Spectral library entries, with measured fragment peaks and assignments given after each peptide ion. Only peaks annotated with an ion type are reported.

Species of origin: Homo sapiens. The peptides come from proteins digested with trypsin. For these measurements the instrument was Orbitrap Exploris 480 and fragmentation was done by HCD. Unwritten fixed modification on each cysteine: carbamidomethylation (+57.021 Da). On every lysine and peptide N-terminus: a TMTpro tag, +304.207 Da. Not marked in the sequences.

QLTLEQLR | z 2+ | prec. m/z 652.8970
112.087[12] (imm(R-NH3))
158.092[26] (y1-NH3)
175.119[100] (y1)
271.176[15] (y2-NH3)
288.203[12] (y2)
305.214[19] (intact tag)
371.193[8] (internal-LEQ)
399.235[7] (y3-NH3)
405.278[11] (a1)
416.261[47] (y3)
433.273[43] (b1)
518.362[6] (a2)
545.305[10] (y4)
546.357[26] (b2)
629.394[15] (b3-H2O)
647.405[36] (b3)
658.387[12] (y5)
759.436[19] (y6)
760.488[23] (b4)
872.519[25] (y7)
889.529[27] (b5)
1017.589[13] (b6)
Posterior probability: 0.99

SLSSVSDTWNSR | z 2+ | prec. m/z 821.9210
112.087[6] (imm(R-NH3))
158.092[10] (y1-NH3)
159.091[22] (imm(W))
175.119[29] (y1)
262.151[6] (y2)
305.214[17] (intact tag)
359.167[11] (y3-NH3)
364.251[4] (a1)
376.193[6] (y3)
392.247[23] (b1)
477.336[5] (a2)
505.330[9] (b2)
562.273[7] (y4)
592.362[9] (b3)
645.311[5] (y5-H2O)
661.384[7] (b4-H2O)
663.321[100] (y5)
679.393[13] (b4)
778.461[8] (b5)
865.379[6] (y7)
980.522[14] (b7)
1051.480[6] (y9)
1081.572[5] (b8)
1138.514[9] (y10)
1251.593[8] (y11)
Posterior probability: 0.99

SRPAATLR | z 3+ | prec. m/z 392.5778
112.087[31] (imm(R-NH3))
157.108[6] (y1-H2O)
158.092[25] (y1-NH3)
175.119[100] (y1)
240.134[7] (internal-PAA)
271.176[11] (y2-NH3)
274.677[11] (b2^2+)
288.203[8] (y2)
305.214[17] (intact tag)
314.692[14] (y6^2+)
341.182[7] (internal-PAAT)
389.251[9] (y3)
435.759[4] (b6-H2O^2+)
436.257[4] (b6-H2O^2+ isotope)
444.764[9] (b6^2+)
460.288[23] (y4)
531.323[44] (y5)
611.351[7] (y6-NH3)
628.377[93] (y6)
767.452[8] (y7-NH3)
Posterior probability: 0.99